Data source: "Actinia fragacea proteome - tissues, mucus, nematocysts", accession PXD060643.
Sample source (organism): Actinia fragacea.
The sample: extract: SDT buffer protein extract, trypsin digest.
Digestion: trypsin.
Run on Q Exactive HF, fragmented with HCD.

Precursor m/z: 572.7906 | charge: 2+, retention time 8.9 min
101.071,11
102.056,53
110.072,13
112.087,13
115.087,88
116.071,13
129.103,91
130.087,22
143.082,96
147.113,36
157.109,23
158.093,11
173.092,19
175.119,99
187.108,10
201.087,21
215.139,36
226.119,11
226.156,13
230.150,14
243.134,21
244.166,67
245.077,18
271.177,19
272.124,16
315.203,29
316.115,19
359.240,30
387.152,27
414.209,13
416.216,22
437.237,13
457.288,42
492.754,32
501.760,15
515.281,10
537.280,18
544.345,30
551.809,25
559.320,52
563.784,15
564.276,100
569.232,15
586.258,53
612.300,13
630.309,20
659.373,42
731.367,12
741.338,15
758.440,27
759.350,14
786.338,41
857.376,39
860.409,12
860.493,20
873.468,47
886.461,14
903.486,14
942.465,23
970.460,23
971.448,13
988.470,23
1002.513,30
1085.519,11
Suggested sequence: RQEGDAEALR, probability 0.99
PTMs: none | Chemical formula: C45H77N17O18 | Precursor mass error: +3.0 ppm | Intensity explained: 41% | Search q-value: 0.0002 | From protein: cAMP-dependent protein kinase type I-alpha regulatory subunit-like (LOC116297258, A0A6P8I9I1) | Protein positions: 6-15 | Observed mass: 1143.567 Da | Residues the ladder does not order: G4-D5, A6-E7
Matched peaks:
imm(Q): 101.071
imm(E): 102.056
imm(R-NH3): 112.087
y(1)-H2O: 157.109
y(1)-NH3: 158.093
y(1): 175.119
y(2)-NH3: 271.177
int(AEA): 272.124
int(DAE): 316.115
y(3): 359.240
int(DAEA): 387.152
b(3): 414.209
y(5): 559.320
parent-H2O(2+): 563.784
parent-NH3(2+): 564.276
b(5)-NH3: 569.232
b(5): 586.258
y(7): 731.367
b(7): 786.338
b(8): 857.376
y(8): 860.409
a(9): 942.465
b(9): 970.460
y(9)-NH3: 971.448
y(9): 988.470